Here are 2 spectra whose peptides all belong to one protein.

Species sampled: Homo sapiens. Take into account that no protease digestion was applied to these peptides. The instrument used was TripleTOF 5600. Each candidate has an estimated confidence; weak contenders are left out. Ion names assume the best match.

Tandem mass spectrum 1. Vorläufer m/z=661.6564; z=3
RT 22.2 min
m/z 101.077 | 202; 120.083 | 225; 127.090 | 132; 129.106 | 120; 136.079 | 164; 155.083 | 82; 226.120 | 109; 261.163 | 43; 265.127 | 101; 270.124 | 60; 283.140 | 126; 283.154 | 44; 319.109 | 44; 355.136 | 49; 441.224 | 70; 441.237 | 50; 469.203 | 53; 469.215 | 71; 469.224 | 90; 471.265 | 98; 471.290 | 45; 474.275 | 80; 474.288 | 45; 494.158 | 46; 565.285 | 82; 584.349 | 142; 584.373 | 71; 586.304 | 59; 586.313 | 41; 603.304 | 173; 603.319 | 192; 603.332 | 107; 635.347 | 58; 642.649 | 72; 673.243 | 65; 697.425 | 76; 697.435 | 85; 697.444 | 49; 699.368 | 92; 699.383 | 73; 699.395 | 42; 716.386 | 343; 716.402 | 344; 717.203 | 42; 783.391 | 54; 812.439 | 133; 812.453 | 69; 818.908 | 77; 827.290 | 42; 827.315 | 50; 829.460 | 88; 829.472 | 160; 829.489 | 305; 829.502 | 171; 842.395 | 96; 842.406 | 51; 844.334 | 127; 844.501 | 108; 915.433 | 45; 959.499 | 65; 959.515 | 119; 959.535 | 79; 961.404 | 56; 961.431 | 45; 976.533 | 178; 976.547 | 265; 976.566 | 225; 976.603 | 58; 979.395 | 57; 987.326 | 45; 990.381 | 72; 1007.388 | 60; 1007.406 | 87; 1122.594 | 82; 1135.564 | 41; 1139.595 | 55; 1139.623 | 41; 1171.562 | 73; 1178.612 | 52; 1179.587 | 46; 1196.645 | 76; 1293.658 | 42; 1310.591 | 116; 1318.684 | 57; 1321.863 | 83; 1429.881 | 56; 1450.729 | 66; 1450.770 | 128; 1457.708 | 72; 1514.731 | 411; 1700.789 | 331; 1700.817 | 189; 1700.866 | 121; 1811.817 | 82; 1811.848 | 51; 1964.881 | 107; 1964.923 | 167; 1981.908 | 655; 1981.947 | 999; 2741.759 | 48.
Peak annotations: 120.083 imm(F), 155.083 b2, 265.127 b3-H2O, 283.140 b3, 319.109 int GM(+15.99)N, 441.224 a4, 469.215 b4, 471.265 int ERGK, 474.275 y4, 586.304 y5-NH3, 603.319 y5, 642.649 y16^3+, 699.383 y6-NH3, 716.402 y6, 812.453 y7-NH3, 827.315 b8-NH3, 829.489 y7, 842.406 y14-NH3^2+, 844.334 b8, 959.535 y8-NH3, 976.566 y8, 990.381 b9-NH3, 1007.406 b9, 1122.594 y9-NH3, 1139.623 y9, 1178.612 y10-H2O, 1196.645 y10, 1293.658 y11-NH3, 1457.708 y12, 1514.731 y13, 1700.817 y14, 1811.848 y15-NH3
Suggested sequence: GPQWGM(+15.99)NGYFLIERGKN
Confidence: very strong

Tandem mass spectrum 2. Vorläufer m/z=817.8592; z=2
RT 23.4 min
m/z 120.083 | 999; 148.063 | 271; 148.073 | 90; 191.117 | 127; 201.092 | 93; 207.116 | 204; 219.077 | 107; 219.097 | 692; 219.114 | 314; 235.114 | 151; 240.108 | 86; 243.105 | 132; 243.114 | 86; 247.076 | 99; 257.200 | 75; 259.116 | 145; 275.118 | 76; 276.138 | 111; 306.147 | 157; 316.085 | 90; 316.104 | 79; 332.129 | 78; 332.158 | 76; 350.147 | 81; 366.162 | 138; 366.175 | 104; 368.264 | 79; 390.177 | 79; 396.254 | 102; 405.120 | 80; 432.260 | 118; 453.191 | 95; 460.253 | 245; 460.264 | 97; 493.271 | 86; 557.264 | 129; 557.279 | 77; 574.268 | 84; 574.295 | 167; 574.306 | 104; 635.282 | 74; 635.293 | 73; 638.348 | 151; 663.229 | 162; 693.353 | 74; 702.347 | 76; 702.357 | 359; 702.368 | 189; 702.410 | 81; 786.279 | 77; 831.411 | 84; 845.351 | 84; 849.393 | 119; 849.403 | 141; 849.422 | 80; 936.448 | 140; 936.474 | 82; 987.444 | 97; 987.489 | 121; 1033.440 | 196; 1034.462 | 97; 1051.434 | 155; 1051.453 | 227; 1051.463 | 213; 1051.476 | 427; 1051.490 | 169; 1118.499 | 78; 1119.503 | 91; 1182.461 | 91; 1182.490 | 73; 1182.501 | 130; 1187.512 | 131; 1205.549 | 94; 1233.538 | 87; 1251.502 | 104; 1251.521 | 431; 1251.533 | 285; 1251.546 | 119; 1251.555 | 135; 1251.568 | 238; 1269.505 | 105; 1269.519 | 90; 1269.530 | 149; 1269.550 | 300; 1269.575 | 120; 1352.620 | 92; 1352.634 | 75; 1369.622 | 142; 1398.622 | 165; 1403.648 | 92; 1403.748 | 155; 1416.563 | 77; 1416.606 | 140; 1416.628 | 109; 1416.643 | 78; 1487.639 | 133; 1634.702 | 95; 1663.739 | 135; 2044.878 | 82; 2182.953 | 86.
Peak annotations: 120.083 imm(F), 148.063 y1, 219.097 y2, 259.116 b2-NH3, 276.138 b2, 366.162 y3, 390.177 int NQF, 432.260 a4, 453.191 y4, 460.264 b4, 557.279 b5-NH3, 574.306 b5, 635.282 b11^2+, 702.357 b6, 831.411 b7-H2O, 849.422 b7, 936.448 b8, 987.489 b9-CH4SO, 1034.462 b9-NH3, 1051.490 b9, 1251.546 b11-H2O, 1269.550 b11, 1352.620 b12-CH4SO, 1398.622 b12-H2O, 1416.628 b12, 1487.639 b13
Suggested sequence: KM(+15.99)ALNQFSDMSFAE
Confidence: very strong

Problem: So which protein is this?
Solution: Pro-cathepsin H (CTSH, P09668).

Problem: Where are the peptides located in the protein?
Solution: KMALNQFSDMSFAE (76-89), GPQWGMNGYFLIERGKN (304-320).

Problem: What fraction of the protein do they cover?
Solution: covered=31; length=335 residues; coverage=9%